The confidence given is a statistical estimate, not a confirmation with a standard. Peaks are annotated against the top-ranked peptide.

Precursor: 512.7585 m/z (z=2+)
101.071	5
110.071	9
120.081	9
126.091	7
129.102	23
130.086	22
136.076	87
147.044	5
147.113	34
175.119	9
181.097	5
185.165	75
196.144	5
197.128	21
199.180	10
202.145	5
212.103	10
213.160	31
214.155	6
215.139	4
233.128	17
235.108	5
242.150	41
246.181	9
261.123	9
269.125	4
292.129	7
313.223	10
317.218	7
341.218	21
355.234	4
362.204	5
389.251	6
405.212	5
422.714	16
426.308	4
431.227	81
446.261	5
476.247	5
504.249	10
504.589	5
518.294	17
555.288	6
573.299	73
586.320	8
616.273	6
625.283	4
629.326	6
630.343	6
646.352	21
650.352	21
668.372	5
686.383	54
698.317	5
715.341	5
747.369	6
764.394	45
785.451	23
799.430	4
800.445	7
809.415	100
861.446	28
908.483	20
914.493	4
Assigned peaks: y1 (147.113), y2 (246.181), y3 (317.218), y4 (446.261), y6 (650.352), y7 (764.394), y8 (861.446), y8++ (431.227), b2 (261.123), y1-H2O (129.102), y1-NH3 (130.086), y7-NH3 (747.369), y8-NH3++ (422.714), a2 (233.128), parent-NH3++ (504.249), int. PNG (269.125), int. PNGFEA (616.273), immonium F (120.081), immonium Y (136.076)
Best candidate: YPNGFEAVK (confidence 0.99)
Mass error: -0.1 ppm
Intensity explained: 39%
Bonds covered: 7 of 8
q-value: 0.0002
Stretches of unproven order: G4-F5

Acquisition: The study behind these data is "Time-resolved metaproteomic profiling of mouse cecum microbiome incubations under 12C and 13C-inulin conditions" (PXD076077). Proteolytic enzyme: trypsin. Fragmentation: HCD; instrument: Orbitrap Fusion.